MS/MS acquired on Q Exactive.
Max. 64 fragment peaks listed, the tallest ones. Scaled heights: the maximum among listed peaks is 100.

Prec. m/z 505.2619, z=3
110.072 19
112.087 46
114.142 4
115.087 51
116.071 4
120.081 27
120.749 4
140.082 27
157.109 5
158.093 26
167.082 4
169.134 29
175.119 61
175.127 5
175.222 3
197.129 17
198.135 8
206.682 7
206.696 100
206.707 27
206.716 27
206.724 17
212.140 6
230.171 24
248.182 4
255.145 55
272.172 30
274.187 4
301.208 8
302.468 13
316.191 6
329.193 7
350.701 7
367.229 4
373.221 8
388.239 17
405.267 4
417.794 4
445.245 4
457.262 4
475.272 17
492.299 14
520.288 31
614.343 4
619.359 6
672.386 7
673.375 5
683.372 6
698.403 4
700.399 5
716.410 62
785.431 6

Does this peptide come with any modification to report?
Yes, modified as follows: a TMT 6/10/11-plex tag on the N-terminus and phosphorylation on S5.

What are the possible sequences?
[+229.1629]-ASSRS[+79.9663]PVFTPR
Confidence in the match: firm, 99%
Other contenders: none in contention

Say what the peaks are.
imm(R-NH3): 112.087
imm(F): 120.081
y1-H2O: 157.109
y1-NH3: 158.093
int. PV-CO: 169.134
y1: 175.119
int. PV: 197.129
tag ion: 230.171
y2-NH3: 255.145
y2: 272.172
b1: 301.208
b4++: 316.191
b5-H3PO4++: 350.701
y3: 373.221
b2: 388.239
int. PVFT: 445.245
b3-H2O: 457.262
b3: 475.272
y4: 520.288
b4-NH3: 614.343
y5: 619.359
y6-H2O: 698.403
b5-H3PO4: 700.399
y6: 716.410
y7-H3PO4: 785.431

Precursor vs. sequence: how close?
The calculated m/z comes out at 505.2624, for an error of -0.9 ppm.

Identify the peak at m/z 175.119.
Identity of m/z 175.119: y1 - the last residue (R), charge 1+.